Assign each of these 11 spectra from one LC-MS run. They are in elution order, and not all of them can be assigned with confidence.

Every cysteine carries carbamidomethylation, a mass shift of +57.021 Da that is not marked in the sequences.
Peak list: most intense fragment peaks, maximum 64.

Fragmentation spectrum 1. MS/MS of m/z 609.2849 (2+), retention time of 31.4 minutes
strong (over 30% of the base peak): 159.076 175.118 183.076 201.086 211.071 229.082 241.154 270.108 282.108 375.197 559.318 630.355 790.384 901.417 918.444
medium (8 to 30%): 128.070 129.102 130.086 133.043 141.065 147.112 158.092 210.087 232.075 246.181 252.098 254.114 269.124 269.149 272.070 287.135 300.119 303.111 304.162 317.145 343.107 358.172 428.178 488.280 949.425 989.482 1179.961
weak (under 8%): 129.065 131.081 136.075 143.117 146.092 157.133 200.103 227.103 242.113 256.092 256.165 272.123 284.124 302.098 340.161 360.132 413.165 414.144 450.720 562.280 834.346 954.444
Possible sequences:
- [+26.0157]-DSAQCAAIAER 90%
Peak annotations:
175.118,y1
304.162,y2
375.197,y3
488.280,y4
559.318,y5
630.355,y6
790.384,y7
918.444,y8
989.482,y9
229.082,b2
300.119,b3
428.178,b4
158.092,y1-NH3
287.135,y2-NH3
358.172,y3-NH3
901.417,y8-NH3
450.720,y8-H2O²⁺
211.071,b2-H2O
282.108,b3-H2O
201.086,a2
272.123,a3
131.081,internal SA-CO
141.065,internal SA-H2O
159.076,internal SA
200.103,internal AQ
232.075,internal CA
256.165,internal AAI
303.111,internal CAA
360.132,internal AQC
133.043,immonium C(cam)

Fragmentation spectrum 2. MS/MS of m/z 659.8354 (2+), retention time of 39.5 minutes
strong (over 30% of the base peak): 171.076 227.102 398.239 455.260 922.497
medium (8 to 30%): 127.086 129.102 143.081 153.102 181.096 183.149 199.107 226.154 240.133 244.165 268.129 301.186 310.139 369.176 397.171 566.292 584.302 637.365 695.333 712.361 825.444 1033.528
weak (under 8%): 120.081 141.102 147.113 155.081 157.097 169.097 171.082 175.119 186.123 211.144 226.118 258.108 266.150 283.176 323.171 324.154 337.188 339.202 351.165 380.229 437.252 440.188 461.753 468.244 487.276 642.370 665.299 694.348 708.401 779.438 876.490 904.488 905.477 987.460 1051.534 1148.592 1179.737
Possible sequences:
- [+26.0157]-SGPEPLQEGPGPK 90%
Peak annotations:
147.113,y1
244.165,y2
301.186,y3
398.239,y4
455.260,y5
584.302,y6
712.361,y7
825.444,y8
922.497,y9
461.753,y9²⁺
1051.534,y10
1148.592,y11
171.076,b2
268.129,b3
397.171,b4
129.102,y1-H2O
226.154,y2-H2O
283.176,y3-H2O
380.229,y4-H2O
566.292,y6-H2O
694.348,y7-H2O
695.333,y7-NH3
904.488,y9-H2O
905.477,y9-NH3
1033.528,y10-H2O
143.081,a2
240.133,a3
369.176,a4
127.086,internal GP-CO
155.081,internal GP
183.149,internal PL-CO
199.107,internal PE-CO
211.144,internal PL
227.102,internal PE
258.108,internal QE
324.154,internal PEP
339.202,internal PLQ
468.244,internal EPLQ

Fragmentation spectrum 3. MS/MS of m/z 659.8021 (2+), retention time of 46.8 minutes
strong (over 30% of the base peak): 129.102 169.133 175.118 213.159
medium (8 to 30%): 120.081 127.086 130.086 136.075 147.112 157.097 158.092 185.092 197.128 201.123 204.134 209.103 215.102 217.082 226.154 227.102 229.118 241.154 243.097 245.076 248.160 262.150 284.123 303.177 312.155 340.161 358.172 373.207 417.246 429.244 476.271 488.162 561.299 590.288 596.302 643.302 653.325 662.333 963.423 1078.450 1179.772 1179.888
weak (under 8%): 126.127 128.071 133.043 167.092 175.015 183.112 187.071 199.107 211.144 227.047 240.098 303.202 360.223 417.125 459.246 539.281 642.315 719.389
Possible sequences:
- [+26.0157]-TIDEGDADEVTK 85%
- something else 15%
Peak annotations:
147.112,y1
248.160,y2
476.271,y4
662.333,y6
963.423,y9
1078.450,y10
128.071,b1
241.154,b2
129.102,y1-H2O
130.086,y1-NH3
459.246,y4-NH3
213.159,a2
417.125,internal DEGD

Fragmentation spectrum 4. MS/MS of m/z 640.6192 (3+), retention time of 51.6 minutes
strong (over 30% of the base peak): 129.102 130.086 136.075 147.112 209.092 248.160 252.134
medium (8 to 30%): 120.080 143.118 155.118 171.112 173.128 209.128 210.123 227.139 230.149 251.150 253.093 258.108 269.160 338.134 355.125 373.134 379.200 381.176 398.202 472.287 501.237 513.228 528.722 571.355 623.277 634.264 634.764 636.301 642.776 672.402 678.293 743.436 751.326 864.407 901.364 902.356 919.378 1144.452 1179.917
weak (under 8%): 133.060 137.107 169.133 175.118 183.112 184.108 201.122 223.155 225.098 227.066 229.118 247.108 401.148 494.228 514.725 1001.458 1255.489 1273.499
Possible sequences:
- [+26.0157]-NKEDQYDHLDAADMTK 90%
Peak annotations:
147.112,y1
248.160,y2
379.200,y3
494.228,y4
636.301,y6
751.326,y7
864.407,y8
501.237,y9²⁺
269.160,b2
398.202,b3
513.228,b4
919.378,b7
528.722,b8²⁺
642.776,b10²⁺
678.293,b11²⁺
129.102,y1-H2O
130.086,y1-NH3
230.149,y2-H2O
251.150,b2-H2O
252.134,b2-NH3
381.176,b3-NH3
623.277,b5-H2O
901.364,b7-H2O
902.356,b7-NH3
634.264,b10-NH3²⁺
201.122,internal LD-CO
225.098,internal DH-CO
229.118,internal LD
253.093,internal DH
258.108,internal DAA
355.125,internal EDQ-H2O
373.134,internal EDQ
136.075,immonium Y
634.764,b10-NH3²⁺ M+1

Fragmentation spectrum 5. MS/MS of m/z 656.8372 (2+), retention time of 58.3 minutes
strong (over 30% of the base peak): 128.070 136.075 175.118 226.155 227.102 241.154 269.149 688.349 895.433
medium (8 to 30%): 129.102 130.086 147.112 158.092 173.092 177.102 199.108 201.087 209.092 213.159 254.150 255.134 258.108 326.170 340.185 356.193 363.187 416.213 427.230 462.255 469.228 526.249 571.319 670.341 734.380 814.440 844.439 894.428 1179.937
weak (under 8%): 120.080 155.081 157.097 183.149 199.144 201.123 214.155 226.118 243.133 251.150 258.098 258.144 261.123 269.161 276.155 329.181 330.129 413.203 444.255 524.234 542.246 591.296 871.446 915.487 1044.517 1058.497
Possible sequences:
- [+26.0157]-LEAEGVPEVSEK 90%
Peak annotations:
147.112,y1
276.155,y2
363.187,y3
462.255,y4
591.296,y5
688.349,y6
844.439,y8
1044.517,y10
269.149,b2
340.185,b3
469.228,b4
526.249,b5
129.102,y1-H2O
130.086,y1-NH3
258.144,y2-H2O
670.341,y6-H2O
241.154,a2
254.150,internal GVP
258.108,internal AEG
326.170,internal VPE
330.129,internal EAE
413.203,internal PEVS
542.246,internal PEVSE

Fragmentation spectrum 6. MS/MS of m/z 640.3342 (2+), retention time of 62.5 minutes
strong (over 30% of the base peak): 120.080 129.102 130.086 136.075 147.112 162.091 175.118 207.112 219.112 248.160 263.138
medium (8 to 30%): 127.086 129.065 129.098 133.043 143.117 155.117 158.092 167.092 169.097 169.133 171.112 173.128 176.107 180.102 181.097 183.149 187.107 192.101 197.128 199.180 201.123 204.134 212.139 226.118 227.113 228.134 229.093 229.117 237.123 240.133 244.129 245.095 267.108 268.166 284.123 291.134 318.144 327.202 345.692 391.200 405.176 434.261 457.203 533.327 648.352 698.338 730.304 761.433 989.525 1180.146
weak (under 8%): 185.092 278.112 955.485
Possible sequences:
- [+26.0157]-TYNNLDVSVTK 85%
- something else 15%
Peak annotations:
147.112,y1
248.160,y2
434.261,y4
533.327,y5
648.352,y6
761.433,y7
989.525,y9
291.134,b2
405.176,b3
129.102,y1-H2O
130.086,y1-NH3
730.304,b6-NH3
263.138,a2
457.203,internal NNLD
136.075,immonium Y

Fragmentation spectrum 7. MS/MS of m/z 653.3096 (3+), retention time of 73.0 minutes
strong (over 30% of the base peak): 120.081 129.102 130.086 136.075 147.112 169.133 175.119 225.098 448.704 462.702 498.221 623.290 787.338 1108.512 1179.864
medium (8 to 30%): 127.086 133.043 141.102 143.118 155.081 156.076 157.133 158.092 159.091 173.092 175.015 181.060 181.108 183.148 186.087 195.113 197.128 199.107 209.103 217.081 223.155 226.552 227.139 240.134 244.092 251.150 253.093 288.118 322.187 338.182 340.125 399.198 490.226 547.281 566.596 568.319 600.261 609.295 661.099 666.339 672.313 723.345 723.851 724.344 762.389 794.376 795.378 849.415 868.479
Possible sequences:
- [+26.0157]-RTDLCDHALHISHDEL 65%
- something else 35%
Peak annotations:
600.261,y5
399.198,b3
672.313,b5
787.338,b6
462.702,b7²⁺
498.221,b8²⁺
1108.512,b9
623.290,b10²⁺
723.345,b12²⁺
133.043,immonium C(cam)
723.851,b12²⁺ M+1

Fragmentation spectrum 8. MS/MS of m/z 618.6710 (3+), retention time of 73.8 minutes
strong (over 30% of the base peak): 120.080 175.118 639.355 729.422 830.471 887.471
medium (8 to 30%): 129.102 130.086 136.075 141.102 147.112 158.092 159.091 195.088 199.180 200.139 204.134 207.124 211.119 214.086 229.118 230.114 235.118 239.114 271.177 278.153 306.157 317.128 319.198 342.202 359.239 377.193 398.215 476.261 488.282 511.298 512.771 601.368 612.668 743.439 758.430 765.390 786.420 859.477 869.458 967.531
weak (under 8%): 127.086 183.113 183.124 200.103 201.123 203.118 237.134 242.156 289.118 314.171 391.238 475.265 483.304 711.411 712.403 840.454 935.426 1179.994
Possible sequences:
- [+26.0157]-RNTIQFTHTQIEAIR 85%
- something else 15%
Peak annotations:
175.118,y1
359.239,y3
488.282,y4
601.368,y5
729.422,y6
830.471,y7
967.531,y8
183.124,b1
398.215,b3
511.298,b4
639.355,b5
786.420,b6
887.471,b7
512.771,b8²⁺
840.454,b14²⁺
158.092,y1-NH3
271.177,y2-NH3
711.411,y6-H2O
712.403,y6-NH3
475.265,y8-H2O²⁺
869.458,b7-H2O
483.304,a4
758.430,a6
859.477,a7
612.668,prec-H2O³⁺
211.119,internal TH-CO
230.114,internal TQ
239.114,internal TH
314.171,internal IEA
120.080,immonium F

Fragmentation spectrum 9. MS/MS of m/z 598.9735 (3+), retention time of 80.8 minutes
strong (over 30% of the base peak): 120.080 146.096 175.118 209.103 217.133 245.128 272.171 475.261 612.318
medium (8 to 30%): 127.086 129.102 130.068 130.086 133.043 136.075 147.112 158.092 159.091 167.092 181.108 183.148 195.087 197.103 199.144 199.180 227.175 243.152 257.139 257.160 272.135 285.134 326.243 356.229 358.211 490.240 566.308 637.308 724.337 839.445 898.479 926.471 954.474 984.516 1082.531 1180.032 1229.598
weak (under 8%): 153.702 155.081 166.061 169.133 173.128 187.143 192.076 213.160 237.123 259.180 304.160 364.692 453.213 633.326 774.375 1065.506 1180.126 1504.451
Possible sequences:
- [+26.0157]-AFIAHFQDNLHSVNR 90%
Peak annotations:
175.118,y1
475.261,y4
612.318,y5
839.445,y7
954.474,y8
1082.531,y9
1229.598,y10
245.128,b2
358.211,b3
566.308,b5
158.092,y1-NH3
272.135,y2-NH3
1065.506,y9-NH3
217.133,a2
181.108,internal AH-CO
209.103,internal AH
257.139,internal HF-CO
285.134,internal HF
120.080,immonium F

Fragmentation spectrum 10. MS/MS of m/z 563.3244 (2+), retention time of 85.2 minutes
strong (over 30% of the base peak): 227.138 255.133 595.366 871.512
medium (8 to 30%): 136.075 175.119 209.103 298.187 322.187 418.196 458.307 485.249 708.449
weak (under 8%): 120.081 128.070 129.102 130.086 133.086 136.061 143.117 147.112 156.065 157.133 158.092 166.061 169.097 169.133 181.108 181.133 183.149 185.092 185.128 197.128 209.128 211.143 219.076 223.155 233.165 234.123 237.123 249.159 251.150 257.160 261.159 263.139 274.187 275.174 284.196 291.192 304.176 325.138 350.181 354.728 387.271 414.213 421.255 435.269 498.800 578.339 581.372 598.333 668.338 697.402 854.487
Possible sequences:
- [+26.0157]-EVYLHAIVR 85%
- something else 15%
Peak annotations:
175.119,y1
274.187,y2
387.271,y3
458.307,y4
595.366,y5
298.187,y5²⁺
708.449,y6
354.728,y6²⁺
871.512,y7
156.065,b1
255.133,b2
418.196,b3
668.338,b5
158.092,y1-NH3
257.160,y2-NH3
578.339,y5-NH3
854.487,y7-NH3
237.123,b2-H2O
128.070,a1
227.138,a2
157.133,internal AI-CO
181.108,internal HA-CO
185.128,internal AI
209.103,internal HA
223.155,internal LH-CO
251.150,internal LH
263.139,internal VY
284.196,internal AIV
322.187,internal LHA
414.213,internal YLH
421.255,internal HAIV
435.269,internal LHAI
485.249,internal YLHA
136.075,immonium Y

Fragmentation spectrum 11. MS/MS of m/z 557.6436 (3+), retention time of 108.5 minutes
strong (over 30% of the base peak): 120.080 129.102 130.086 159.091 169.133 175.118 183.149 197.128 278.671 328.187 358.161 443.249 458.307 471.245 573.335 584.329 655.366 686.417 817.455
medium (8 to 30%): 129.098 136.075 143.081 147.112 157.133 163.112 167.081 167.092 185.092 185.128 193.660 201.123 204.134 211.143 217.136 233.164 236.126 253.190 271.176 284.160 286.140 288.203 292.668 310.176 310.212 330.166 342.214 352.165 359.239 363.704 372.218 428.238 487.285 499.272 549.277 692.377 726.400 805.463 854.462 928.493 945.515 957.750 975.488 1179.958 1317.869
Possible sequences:
- [+26.0157]-HGHLIAAQMLDVAIR 85%
- something else 15%
Peak annotations:
175.118,y1
288.203,y2
359.239,y3
458.307,y4
573.335,y5
686.417,y6
817.455,y7
945.515,y8
358.161,b3
471.245,b4
236.126,b4²⁺
584.329,b5
292.668,b5²⁺
655.366,b6
328.187,b6²⁺
726.400,b7
363.704,b7²⁺
854.462,b8
271.176,y2-NH3
342.214,y3-NH3
928.493,y8-NH3
330.166,a3
443.249,a4
143.081,internal AA
157.133,internal IA-CO
185.128,internal IA
286.140,internal DVA

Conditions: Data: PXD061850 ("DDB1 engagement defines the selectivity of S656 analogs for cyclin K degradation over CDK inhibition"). The sample was obtained from Homo sapiens. Recorded for this sample: strain: OCI-AML5; material: cells. Cleavage enzyme: trypsin. Fragmentation by HCD; spectra measured on Q Exactive HF.